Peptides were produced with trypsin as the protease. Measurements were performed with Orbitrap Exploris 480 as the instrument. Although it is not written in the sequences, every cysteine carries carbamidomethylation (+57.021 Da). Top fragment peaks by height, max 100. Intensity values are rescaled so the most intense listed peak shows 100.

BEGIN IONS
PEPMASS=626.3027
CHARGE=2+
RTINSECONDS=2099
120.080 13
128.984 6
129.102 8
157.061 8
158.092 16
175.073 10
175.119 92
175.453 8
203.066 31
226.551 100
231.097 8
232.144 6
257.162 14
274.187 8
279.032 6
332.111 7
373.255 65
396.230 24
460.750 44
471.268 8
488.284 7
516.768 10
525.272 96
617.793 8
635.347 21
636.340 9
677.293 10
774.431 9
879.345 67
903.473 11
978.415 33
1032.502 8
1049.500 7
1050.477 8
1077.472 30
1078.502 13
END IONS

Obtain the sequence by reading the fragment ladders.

The precursor appears at m/z 626.3027 with charge 2+; its neutral mass is 1250.591 Da.

The y series goes from the C-terminus, and its starting value is water plus a proton (19.018):
y1 175.119: +156.101 = R
y2 274.187: +99.068 = V
y3 373.255: +99.068 = V
y4 488.284: +115.029 = D
y5 635.347: +147.063 = F
MH+ minus the last y ion: 616.25 = residues left unassigned

Here is the b series, read from the N-terminus and starting from a proton (1.007):
b2 203.066: +202.059 = a mass that would fit A + M, or D + S
b3 332.111: +129.045 = E
b? 879.345: +547.234 = residues left unassigned
b? 978.415: +99.070 = V
From: last b ion; to: whole peptide (MH+ - H2O); difference: 255.17 = a mass that would fit R + V

Joining the ladders at b 332.111 and y 635.347: 285.15 = a mass that would fit E + R, or V + W

Sequence with mass gaps: [gap 202.059]E[gap 285.15]FDVVR.

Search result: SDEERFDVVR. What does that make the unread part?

202.059 Da is SD, whose residues add up to 202.059.
285.15 Da is ER, whose residues add up to 285.144.
Its calculated mass is 1250.589 Da, and the precursor gives 1250.591.

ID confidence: 0.99
Annotation:
y1	175.119
y2	274.187
y3	373.255
y4	488.284
y5	635.347
y6²⁺	396.230
y7²⁺	460.750
y8²⁺	525.272
b2	203.066
b3	332.111
b7	879.345
b8	978.415
y1-NH3	158.092
y2-NH3	257.162
y6-NH3	774.431
y7-NH3	903.473
y8-NH3	1032.502
a2	175.073
p-NH3²⁺	617.793
imm. F	120.080